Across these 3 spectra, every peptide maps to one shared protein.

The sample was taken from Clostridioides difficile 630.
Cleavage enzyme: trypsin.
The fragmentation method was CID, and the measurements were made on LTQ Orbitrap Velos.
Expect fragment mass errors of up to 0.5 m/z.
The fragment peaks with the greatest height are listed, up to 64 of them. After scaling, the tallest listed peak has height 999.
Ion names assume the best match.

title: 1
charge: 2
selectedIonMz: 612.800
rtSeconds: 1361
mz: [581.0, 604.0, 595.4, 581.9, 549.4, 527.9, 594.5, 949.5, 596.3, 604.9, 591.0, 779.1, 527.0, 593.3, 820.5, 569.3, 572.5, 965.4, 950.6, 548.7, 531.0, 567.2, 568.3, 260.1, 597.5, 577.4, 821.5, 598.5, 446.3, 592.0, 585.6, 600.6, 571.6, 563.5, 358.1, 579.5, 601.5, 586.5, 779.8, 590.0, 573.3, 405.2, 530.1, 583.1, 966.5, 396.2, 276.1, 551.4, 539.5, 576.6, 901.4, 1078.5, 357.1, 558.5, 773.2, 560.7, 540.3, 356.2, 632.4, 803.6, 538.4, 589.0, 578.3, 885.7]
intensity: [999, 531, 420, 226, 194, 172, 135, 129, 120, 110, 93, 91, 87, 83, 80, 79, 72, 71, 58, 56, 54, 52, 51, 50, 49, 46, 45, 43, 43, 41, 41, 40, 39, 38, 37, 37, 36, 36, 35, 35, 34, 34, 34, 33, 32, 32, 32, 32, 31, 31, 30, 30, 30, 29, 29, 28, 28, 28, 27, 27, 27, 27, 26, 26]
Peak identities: 260.1 is y2, 446.3 is y4, 593.3 is y5, 820.5 is y7, 949.5 is y8, 276.1 is b2, 405.2 is b3, 632.4 is b5, 965.4 is b8, 1078.5 is b9, 604.0 is parent-H2O(2+), 821.5 is y7 13C, 950.6 is y8 13C, 966.5 is b8 13C
Call: M(+15.99)KENIM(+15.99)GELK, confident

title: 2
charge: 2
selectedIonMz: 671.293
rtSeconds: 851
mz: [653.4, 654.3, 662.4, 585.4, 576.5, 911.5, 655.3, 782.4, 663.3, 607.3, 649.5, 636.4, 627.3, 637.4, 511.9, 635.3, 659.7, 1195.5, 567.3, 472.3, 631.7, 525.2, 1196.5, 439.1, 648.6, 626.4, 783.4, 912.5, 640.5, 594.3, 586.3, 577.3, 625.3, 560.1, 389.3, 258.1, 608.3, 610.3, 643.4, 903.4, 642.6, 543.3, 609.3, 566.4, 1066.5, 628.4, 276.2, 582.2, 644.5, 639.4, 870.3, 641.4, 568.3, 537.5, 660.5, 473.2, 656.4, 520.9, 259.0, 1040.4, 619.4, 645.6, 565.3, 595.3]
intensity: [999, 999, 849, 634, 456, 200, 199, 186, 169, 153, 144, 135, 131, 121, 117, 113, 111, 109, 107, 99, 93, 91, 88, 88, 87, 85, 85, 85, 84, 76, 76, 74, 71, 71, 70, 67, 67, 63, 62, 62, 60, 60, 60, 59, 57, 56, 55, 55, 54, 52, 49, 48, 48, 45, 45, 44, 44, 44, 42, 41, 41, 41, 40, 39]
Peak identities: 276.2 is y2, 439.1 is y3, 567.3 is y4, 654.3 is y5, 782.4 is y6, 911.5 is y7, 1040.4 is y8, 520.9 is y8(2+), 585.4 is y9(2+), 560.1 is b5, 903.4 is b8, 1066.5 is b9, 1195.5 is b10, 258.1 is y2-H2O, 636.4 is y5-H2O, 511.9 is y8-H2O(2+), 576.5 is y9-H2O(2+), 662.4 is parent-H2O(2+), 568.3 is y4 13C, 655.3 is y5 13C, 783.4 is y6 13C, 912.5 is y7 13C, 1196.5 is b10 13C
Call: GDEEEKSQYEK, confident

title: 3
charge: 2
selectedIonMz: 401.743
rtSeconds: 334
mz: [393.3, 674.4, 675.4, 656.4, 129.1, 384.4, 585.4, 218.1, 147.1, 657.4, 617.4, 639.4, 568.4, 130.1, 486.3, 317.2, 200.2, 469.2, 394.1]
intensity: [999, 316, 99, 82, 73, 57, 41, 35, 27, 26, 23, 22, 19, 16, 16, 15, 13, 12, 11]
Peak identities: 147.1 is y1, 218.1 is y2, 317.2 is y3, 617.4 is y6, 674.4 is y7, 486.3 is b5, 585.4 is b6, 656.4 is b7, 129.1 is y1-H2O, 200.2 is y2-H2O, 469.2 is b5-NH3, 639.4 is b7-NH3, 675.4 is y7 13C
Call: KGSNVVAK, confident

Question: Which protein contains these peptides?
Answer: Class III stress response-related ATPase, AAA+ superfamily (clpC, Q18CA9).

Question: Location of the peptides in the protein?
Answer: GDEEEKSQYEK (683-693), MKENIMGELK (694-703), KGSNVVAK (797-804).

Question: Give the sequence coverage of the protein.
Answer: The sequence coverage is 29 of 815 residues, equal to 4%.